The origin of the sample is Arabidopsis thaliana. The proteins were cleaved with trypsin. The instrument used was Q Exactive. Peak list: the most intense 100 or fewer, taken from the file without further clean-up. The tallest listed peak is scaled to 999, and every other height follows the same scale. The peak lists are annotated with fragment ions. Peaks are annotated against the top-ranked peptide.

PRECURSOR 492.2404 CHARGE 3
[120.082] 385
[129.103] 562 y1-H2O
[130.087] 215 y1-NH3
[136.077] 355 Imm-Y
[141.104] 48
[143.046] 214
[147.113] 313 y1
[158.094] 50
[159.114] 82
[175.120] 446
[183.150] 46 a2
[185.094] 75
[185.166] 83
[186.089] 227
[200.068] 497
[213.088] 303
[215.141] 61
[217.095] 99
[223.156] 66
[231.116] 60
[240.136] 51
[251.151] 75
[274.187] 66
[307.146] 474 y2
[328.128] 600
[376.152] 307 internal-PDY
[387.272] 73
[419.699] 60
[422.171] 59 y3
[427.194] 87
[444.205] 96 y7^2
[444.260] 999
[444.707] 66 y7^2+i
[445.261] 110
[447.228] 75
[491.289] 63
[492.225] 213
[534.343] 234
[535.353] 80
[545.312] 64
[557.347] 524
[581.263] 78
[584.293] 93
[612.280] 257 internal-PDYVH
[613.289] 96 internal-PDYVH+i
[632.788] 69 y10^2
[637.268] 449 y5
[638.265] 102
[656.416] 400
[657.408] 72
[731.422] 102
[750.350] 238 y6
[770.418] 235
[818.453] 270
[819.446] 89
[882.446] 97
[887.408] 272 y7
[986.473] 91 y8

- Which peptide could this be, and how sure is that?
  #1 IPDYVHISQDC[Carbamidomethyl]K	99%